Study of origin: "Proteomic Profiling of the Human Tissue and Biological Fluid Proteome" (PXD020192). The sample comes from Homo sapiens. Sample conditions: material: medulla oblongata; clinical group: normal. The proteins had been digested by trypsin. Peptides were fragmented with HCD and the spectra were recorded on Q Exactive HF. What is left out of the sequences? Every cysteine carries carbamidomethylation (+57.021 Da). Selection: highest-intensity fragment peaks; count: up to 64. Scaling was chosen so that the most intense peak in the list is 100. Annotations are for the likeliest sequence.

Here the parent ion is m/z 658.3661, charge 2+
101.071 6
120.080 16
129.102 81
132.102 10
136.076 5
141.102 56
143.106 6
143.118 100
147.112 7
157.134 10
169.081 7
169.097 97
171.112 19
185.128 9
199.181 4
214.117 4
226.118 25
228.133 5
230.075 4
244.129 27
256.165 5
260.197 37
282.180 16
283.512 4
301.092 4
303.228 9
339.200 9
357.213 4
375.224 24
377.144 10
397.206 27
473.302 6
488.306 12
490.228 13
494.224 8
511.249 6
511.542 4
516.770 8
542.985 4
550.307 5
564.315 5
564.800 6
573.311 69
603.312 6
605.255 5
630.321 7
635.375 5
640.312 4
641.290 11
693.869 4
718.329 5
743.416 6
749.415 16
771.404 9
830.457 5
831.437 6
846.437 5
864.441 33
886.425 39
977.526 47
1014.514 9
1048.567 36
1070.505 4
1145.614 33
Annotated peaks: 120.080 [imm(F)] | 132.102 [y1] | 141.102 [internal-PA-CO] | 143.118 [a2] | 157.134 [internal-AL-CO] | 169.097 [internal-PA] | 171.112 [b2] | 185.128 [internal-AL] | 230.075 [internal-DN] | 244.129 [internal-DK] | 260.197 [y2] | 282.180 [internal-IPA] | 339.200 [b4] | 357.213 [y3-H2O] | 375.224 [y3] | 377.144 [internal-DNF] | 397.206 [internal-PALD] | 488.306 [y4] | 490.228 [internal-LDNF] | 511.249 [internal-PALDN] | 564.800 [y10-NH3²⁺] | 573.311 [y10²⁺] | 635.375 [y5] | 749.415 [y6] | 846.437 [y7-H2O] | 864.441 [y7] | 977.526 [y8] | 1048.567 [y9] | 1145.614 [y10]
Match: GIPALDNFLDKL
Confidence: 99%
Also possible: none close
Modifications: none | Calculated monoisotopic mass: 1314.7184 Da | Precursor mass error: -0.5 ppm | Intensity explained: 69% | Backbone bonds with an ion: 10 of 11 | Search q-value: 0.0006 | Protein: Elongation factor 2 (EEF2, P13639) | Organism: Homo sapiens | Observed mass: 1314.718 Da | Residues the ladder does not order: G1-I2